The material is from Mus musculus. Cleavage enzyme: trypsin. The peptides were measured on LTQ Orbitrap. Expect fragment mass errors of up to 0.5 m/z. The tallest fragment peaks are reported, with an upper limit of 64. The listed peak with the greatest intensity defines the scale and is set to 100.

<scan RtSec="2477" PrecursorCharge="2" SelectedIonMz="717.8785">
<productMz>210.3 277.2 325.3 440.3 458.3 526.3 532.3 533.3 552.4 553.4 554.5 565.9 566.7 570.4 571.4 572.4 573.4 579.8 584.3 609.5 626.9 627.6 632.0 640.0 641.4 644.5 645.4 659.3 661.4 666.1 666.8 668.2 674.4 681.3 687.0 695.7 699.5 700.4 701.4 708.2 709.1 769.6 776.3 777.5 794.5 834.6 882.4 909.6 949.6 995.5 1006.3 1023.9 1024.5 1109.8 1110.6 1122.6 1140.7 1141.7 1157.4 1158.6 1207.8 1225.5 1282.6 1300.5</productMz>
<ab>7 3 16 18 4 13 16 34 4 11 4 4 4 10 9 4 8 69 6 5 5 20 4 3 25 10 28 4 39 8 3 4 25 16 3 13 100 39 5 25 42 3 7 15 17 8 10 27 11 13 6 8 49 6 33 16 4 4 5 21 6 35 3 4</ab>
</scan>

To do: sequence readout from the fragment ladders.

Precursor: m/z 717.8785; charge: 2+; neutral mass: 1433.742 Da.

From a start of water plus a proton (19.018), the y ions read from the C-terminal end:
y? 210.3: +191.3 = a gap that this step does not resolve
y? 325.3: +115.0 = D
y? 440.3: +115.0 = D
y? 553.4: +113.1 = L/I
y? 794.5: +241.1 = possibly K/Q + L/I (order not shown)
y? 909.6: +115.1 = D
y? 1024.5: +114.9 = D
y? 1158.6: +134.1 = a gap that this step does not resolve
MH+ - last y ion: 276.1 = possibly E + F, or E + M(+15.99), or L/I + Y (order not shown)

The b ladder begins at 1.007 (a proton) and is read from the N-terminus:
b2 277.2: +276.2 = possibly E + F, or E + M(+15.99), or L/I + Y (order not shown)
b? 526.3: +249.1 = a gap that this step does not resolve
b? 641.4: +115.1 = D
b? 769.6: +128.2 = K/Q
b? 882.4: +112.8 = L/I
b? 995.5: +113.1 = L/I
b? 1110.6: +115.1 = D
b? 1225.5: +114.9 = D
b? 1282.6: +57.1 = G
(MH+ - H2O) less the final b ion: 134.1 = a gap that this step does not resolve

Together the steps give {276.2}{134.1}DD(K/Q)LLDDG{134.1}, with each open stretch written as its mass. Read L as L or I.

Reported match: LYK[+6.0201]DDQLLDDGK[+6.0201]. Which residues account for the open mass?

LY weighs 276.147, for the gap of 276.2.
K[+6.0201] weighs 134.115, for the gap of 134.1.
K[+6.0201] weighs 134.115, for the gap of 134.1.
Calculated mass 1433.744 Da; observed 1433.742 Da.

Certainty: 0.99
Fragment assignments:
y2	210.3
b2	277.2
y3	325.3
y4	440.3
b4	526.3
y5	553.4
y5 M+1	554.5
y10++	579.8
b5	641.4
y11++	661.4
precursor-H2O++	709.1
b6	769.6
y7-NH3	777.5
y7	794.5
b7	882.4
y8	909.6
b8	995.5
y9	1024.5
b9	1110.6
y10-H2O	1140.7
y10-H2O M+1	1141.7
y10	1158.6
b10-H2O	1207.8
b10	1225.5
b11	1282.6